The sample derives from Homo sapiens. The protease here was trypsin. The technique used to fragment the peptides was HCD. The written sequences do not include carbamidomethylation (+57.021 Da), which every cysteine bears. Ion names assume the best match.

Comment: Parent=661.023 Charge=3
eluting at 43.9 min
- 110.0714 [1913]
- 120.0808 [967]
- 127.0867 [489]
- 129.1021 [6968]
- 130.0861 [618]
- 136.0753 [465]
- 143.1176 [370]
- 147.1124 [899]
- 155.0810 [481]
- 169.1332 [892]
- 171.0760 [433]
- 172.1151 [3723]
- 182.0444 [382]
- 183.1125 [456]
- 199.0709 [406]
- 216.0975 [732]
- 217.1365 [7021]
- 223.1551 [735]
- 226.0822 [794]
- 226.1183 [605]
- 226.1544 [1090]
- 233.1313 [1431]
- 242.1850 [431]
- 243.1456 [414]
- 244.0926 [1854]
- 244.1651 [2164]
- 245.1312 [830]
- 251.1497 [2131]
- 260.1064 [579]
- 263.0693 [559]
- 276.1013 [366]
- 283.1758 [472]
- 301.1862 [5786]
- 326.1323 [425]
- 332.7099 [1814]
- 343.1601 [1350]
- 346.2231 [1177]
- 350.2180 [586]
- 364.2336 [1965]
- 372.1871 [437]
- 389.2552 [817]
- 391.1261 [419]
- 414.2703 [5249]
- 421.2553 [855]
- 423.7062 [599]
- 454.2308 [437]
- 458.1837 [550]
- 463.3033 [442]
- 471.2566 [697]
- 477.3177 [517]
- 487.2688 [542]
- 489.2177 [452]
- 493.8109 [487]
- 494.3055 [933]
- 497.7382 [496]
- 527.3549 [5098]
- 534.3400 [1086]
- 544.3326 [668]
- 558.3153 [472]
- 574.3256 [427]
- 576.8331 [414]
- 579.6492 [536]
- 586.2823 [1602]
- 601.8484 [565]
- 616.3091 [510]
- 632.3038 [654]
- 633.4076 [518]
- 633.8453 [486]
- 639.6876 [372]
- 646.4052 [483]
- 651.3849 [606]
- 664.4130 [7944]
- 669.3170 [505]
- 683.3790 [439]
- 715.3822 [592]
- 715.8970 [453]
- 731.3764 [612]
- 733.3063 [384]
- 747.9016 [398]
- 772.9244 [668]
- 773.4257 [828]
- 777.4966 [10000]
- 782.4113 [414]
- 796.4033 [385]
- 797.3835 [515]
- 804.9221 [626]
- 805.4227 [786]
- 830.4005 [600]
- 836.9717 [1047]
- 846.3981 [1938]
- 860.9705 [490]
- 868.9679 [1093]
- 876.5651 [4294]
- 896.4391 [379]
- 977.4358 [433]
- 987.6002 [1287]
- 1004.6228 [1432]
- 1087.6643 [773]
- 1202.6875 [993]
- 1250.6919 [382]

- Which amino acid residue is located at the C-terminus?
  Residue: lysine (K).

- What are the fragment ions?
  147.1124  y1
244.1651  y2
301.1862  y3
414.2703  y4
527.3549  y5
664.4130  y6
332.7099  y6^2
777.4966  y7
389.2552  y7^2
876.5651  y8
1004.6228  y9
633.8453  y11^2
683.3790  y12^2
747.9016  y13^2
804.9221  y14^2
868.9679  y15^2
579.6492  y15^3
245.1312  b2
487.2688  b4
616.3091  b5
715.3822  b6
830.4005  b7
977.4358  b8
129.1021  y1-H2O
130.0861  y1-NH3
226.1544  y2-H2O
283.1758  y3-H2O
987.6002  y9-NH3
494.3055  y9-NH3^2
1087.6643  y10-CH4SO
1202.6875  y11-CH4SO
601.8484  y11-CH4SO^2
651.3849  y12-CH4SO^2
715.8970  y13-CH4SO^2
772.9244  y14-CH4SO^2
796.4033  y14-NH3^2
836.9717  y15-CH4SO^2
217.1365  a2
639.6876  parent-CH4SO^3
127.0867  int GP-CO
155.0810  int GP
216.0975  int NE-CO
223.1551  int LH-CO
226.0822  int NE-H2O
242.1850  int IK
243.1456  int KN
244.0926  int NE
251.1497  int LH
263.0693  int DM[Oxidation]
276.1013  int M[Oxidation]Q
343.1601  int NEV
350.2180  int VLH
364.2336  int LHL
372.1871  int KNE
391.1261  int DM[Oxidation]Q
421.2553  int HLLG
458.1837  int NEVD
463.3033  int VLHL
471.2566  int KNEV
477.3177  int LHLL
110.0714  imm H
773.4257  y14-CH4SO^2 13C
805.4227  y14^2 13C

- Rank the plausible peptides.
  MIKNEVDM[Oxidation]QVLHLLGPK (prob. 0.99)